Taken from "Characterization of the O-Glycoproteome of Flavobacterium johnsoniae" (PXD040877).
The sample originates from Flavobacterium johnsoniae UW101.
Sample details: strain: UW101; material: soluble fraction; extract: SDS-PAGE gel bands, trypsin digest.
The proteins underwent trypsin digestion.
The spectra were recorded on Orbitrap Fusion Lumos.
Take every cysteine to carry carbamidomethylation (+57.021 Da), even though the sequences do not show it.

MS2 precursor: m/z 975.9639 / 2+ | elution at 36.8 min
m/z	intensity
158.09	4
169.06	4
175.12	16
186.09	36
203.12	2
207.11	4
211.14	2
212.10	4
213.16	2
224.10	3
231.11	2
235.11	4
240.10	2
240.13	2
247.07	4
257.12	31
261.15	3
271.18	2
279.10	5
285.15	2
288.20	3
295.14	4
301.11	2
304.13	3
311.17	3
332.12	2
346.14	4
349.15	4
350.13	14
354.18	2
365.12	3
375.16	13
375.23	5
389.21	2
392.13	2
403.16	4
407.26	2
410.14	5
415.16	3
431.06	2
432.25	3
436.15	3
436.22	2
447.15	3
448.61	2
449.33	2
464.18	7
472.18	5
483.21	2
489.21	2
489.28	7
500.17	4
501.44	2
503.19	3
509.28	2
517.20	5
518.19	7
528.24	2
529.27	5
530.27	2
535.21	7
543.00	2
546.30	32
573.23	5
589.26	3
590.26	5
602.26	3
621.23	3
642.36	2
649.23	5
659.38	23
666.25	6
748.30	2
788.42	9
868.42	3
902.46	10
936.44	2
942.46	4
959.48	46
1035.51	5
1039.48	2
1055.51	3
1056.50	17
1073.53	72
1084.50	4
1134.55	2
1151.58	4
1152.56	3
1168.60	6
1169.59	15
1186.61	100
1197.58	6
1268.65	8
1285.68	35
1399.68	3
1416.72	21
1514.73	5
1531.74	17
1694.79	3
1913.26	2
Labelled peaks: 175.12 [y1], 288.20 [y2], 375.23 [y3], 432.25 [y4], 489.28 [y5], 546.30 [y6], 659.38 [y7], 788.42 [y8], 902.46 [y9], 959.48 [y10], 1073.53 [y11], 1186.61 [y12], 1285.68 [y13], 1416.72 [y14], 1531.74 [y15], 1694.79 [y16], 186.09 [b2], 257.12 [b3], 535.21 [b5], 666.25 [b6], 271.18 [y2-NH3], 529.27 [y6-NH3], 642.36 [y7-NH3], 942.46 [y10-NH3], 1055.51 [y11-H2O], 1056.50 [y11-NH3], 1168.60 [y12-H2O], 1169.59 [y12-NH3], 1268.65 [y13-NH3], 1514.73 [y15-NH3], 169.06 [b2-NH3], 240.10 [b3-NH3], 403.16 [b4-NH3], 517.20 [b5-H2O], 518.19 [b5-NH3], 649.23 [b6-NH3], 748.30 [b7-NH3], 158.09 [a2], 203.12 [internal MV-CO], 207.11 [internal AY-CO], 213.16 [internal VL], 231.11 [internal MV], 235.11 [internal AY], 247.07 [internal DM], 279.10 [internal YD], 285.15 [internal LNG], 301.11 [internal GNE], 346.14 [internal DMV], 349.15 [internal NAY], 350.13 [internal AYD], 410.14 [internal YDM], 415.16 [internal NGNE], 464.18 [internal NAYD]
Plausible peptides: {"ANAYDMVLNGNEIGGGSIR": "99%"}
Intensity explained: 82%
Bonds covered: 17 of 18
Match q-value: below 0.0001
Measured neutral mass: 1949.913 Da
Stretches of unproven order: A1-N2